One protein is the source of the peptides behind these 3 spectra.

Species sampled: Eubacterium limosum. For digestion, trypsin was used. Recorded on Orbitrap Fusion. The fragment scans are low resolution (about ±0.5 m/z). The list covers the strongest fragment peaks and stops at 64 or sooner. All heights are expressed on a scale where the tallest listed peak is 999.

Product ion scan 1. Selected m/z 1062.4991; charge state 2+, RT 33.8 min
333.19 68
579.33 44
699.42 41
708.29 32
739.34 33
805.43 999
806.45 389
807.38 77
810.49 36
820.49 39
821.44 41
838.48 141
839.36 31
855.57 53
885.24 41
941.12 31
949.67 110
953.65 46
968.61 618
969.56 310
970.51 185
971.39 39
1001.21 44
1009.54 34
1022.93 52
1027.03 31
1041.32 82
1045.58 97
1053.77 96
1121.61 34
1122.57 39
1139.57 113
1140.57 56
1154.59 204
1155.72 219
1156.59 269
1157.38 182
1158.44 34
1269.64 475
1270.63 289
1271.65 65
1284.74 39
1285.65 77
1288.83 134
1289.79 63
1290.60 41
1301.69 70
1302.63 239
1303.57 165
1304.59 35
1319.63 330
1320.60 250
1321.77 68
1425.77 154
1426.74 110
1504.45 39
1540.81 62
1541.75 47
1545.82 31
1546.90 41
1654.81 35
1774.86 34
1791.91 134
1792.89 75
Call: LIENNDGVDWYPEFVGEK - confident
Interpreted peaks:
333.19 68 y3
579.33 44 y5
699.42 41 b6
708.29 32 y6
739.34 33 b7-NH3
805.43 999 y7
806.45 389 y7 M+1
807.38 77 ?
810.49 36 ?
820.49 39 ?
821.44 41 ?
838.48 141 b8-NH3
839.36 31 b8-NH3 M+1
855.57 53 b8
885.24 41 ?
941.12 31 ?
949.67 110 y16++
953.65 46 ?
968.61 618 y8
969.56 310 y8 M+1
970.51 185 b9
971.39 39 b9 M+1
1001.21 44 ?
1009.54 34 ?
1022.93 52 ?
1027.03 31 ?
1041.32 82 ?
1045.58 97 ?
1053.77 96 prec-H2O++
1121.61 34 ?
1122.57 39 ?
1139.57 113 b10-NH3
1140.57 56 b10-NH3 M+1
1154.59 204 y9
1155.72 219 ?
1156.59 269 b10
1157.38 182 ?
1158.44 34 ?
1269.64 475 y10
1270.63 289 y10 M+1
1271.65 65 ?
1284.74 39 ?
1285.65 77 ?
1288.83 134 ?
1289.79 63 ?
1290.60 41 ?
1301.69 70 b11-H2O
1302.63 239 b11-NH3
1303.57 165 b11-NH3 M+1
1304.59 35 ?
1319.63 330 b11
1320.60 250 b11 M+1
1321.77 68 ?
1425.77 154 y12
1426.74 110 y12 M+1
1504.45 39 ?
1540.81 62 y13
1541.75 47 y13 M+1
1545.82 31 b13
1546.90 41 ?
1654.81 35 y14
1774.86 34 b15-NH3
1791.91 134 b15
1792.89 75 b15 M+1

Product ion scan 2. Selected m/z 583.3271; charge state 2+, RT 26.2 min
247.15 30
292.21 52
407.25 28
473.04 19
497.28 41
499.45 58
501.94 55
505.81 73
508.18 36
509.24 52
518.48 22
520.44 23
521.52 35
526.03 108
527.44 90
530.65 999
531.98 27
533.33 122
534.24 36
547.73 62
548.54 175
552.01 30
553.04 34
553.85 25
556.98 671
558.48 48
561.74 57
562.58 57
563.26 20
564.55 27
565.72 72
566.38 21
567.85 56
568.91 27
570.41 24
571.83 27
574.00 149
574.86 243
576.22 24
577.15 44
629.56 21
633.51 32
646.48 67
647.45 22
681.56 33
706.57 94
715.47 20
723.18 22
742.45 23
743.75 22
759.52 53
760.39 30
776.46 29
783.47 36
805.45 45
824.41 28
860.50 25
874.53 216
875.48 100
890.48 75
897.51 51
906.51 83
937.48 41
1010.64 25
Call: YKDILGDLTK - confident
Interpreted peaks:
247.15 30 ?
292.21 52 b2
407.25 28 b3
473.04 19 ?
497.28 41 ?
499.45 58 ?
501.94 55 ?
505.81 73 ?
508.18 36 ?
509.24 52 ?
518.48 22 ?
520.44 23 b4
521.52 35 ?
526.03 108 ?
527.44 90 ?
530.65 999 ?
531.98 27 ?
533.33 122 y5
534.24 36 y5 M+1
547.73 62 ?
548.54 175 ?
552.01 30 ?
553.04 34 ?
553.85 25 ?
556.98 671 ?
558.48 48 ?
561.74 57 ?
562.58 57 ?
563.26 20 ?
564.55 27 ?
565.72 72 ?
566.38 21 ?
567.85 56 ?
568.91 27 ?
570.41 24 ?
571.83 27 ?
574.00 149 ?
574.86 243 ?
576.22 24 ?
577.15 44 ?
629.56 21 ?
633.51 32 b5
646.48 67 y6
647.45 22 y6 M+1
681.56 33 ?
706.57 94 ?
715.47 20 ?
723.18 22 ?
742.45 23 y7-NH3
743.75 22 ?
759.52 53 y7
760.39 30 y7 M+1
776.46 29 ?
783.47 36 ?
805.45 45 b7
824.41 28 ?
860.50 25 ?
874.53 216 y8
875.48 100 y8 M+1
890.48 75 ?
897.51 51 ?
906.51 83 ?
937.48 41 ?
1010.64 25 ?

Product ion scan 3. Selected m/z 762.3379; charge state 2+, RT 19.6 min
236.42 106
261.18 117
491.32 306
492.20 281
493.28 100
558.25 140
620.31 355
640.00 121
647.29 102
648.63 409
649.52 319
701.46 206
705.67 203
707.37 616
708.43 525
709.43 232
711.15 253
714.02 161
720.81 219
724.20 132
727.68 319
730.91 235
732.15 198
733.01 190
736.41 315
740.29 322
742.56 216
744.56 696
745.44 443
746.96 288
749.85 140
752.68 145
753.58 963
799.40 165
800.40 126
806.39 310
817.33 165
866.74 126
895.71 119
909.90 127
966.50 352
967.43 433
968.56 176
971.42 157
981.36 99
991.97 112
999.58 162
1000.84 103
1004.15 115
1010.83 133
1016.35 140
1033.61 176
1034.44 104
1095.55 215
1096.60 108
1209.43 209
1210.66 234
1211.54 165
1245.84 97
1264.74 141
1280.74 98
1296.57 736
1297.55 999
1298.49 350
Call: NLSNEC[Carbamidomethyl]VSETENK - confident
Interpreted peaks:
236.42 106 ?
261.18 117 y2
491.32 306 y4
492.20 281 ?
493.28 100 ?
558.25 140 b5
620.31 355 y5
640.00 121 ?
647.29 102 ?
648.63 409 ?
649.52 319 ?
701.46 206 ?
705.67 203 ?
707.37 616 y6
708.43 525 ?
709.43 232 ?
711.15 253 ?
714.02 161 ?
720.81 219 ?
724.20 132 ?
727.68 319 ?
730.91 235 ?
732.15 198 ?
733.01 190 ?
736.41 315 ?
740.29 322 ?
742.56 216 ?
744.56 696 ?
745.44 443 ?
746.96 288 ?
749.85 140 ?
752.68 145 ?
753.58 963 prec-H2O++
799.40 165 b7-H2O
800.40 126 ?
806.39 310 y7
817.33 165 b7
866.74 126 ?
895.71 119 ?
909.90 127 ?
966.50 352 y8
967.43 433 ?
968.56 176 ?
971.42 157 ?
981.36 99 ?
991.97 112 ?
999.58 162 ?
1000.84 103 ?
1004.15 115 ?
1010.83 133 ?
1016.35 140 b9-NH3
1033.61 176 b9
1034.44 104 b9 M+1
1095.55 215 y9
1096.60 108 y9 M+1
1209.43 209 y10
1210.66 234 ?
1211.54 165 ?
1245.84 97 ?
1264.74 141 ?
1280.74 98 ?
1296.57 736 y11
1297.55 999 ?
1298.49 350 ?

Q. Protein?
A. Isoleucine--tRNA ligase (ileS, A0AAC9W1N0).

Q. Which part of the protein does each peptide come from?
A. NLSNECVSETENK (6-18), LIENNDGVDWYPEFVGEK (417-434), YKDILGDLTK (836-845).

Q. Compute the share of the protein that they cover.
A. 41 of 1039 residues, which is 4%.